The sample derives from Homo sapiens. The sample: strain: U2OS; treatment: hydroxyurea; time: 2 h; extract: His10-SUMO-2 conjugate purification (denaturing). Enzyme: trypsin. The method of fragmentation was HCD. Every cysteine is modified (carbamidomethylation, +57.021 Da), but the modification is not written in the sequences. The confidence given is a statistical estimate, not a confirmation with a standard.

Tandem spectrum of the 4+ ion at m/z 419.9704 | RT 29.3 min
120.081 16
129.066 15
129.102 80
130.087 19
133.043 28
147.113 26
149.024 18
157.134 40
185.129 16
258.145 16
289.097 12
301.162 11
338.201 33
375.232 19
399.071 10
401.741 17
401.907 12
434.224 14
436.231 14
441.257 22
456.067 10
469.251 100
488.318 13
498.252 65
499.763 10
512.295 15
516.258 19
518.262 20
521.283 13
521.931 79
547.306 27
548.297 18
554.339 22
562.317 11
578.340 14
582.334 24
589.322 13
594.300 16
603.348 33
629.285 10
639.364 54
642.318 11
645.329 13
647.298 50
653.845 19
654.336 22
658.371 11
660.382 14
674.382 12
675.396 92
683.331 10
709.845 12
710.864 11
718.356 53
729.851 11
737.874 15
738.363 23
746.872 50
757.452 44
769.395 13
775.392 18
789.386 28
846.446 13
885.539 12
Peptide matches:
- LAGEERVFKEENQK - 0.99
Modifications: none
Theoretical neutral mass: 1675.8529 Da
Precursor mass error: -0.3 ppm
Intensity explained: 42%
Bond coverage: 9 of 13
Taxon: Homo sapiens
Measured neutral mass: 1675.852 Da
Residues the ladder does not order: R6-F8, E11-Q13
Fragment assignments: 129.102 y1-H2O, 521.931 y13+++, 498.252 y12+++, 718.356 y11++, 746.872 y12++, 647.298 y5, 157.134 a2, 147.113 y1, 738.363 y12-NH3++, 518.262 y4, 130.087 y1-NH3, 653.845 y10++, 775.392 y6, 258.145 y2-NH3, 185.129 b2, 120.081 imm. F, 737.874 y12-H2O++, 436.231 y10+++, 589.322 y9++, 645.329 y10-NH3++, 709.845 y11-NH3++, 629.285 y5-H2O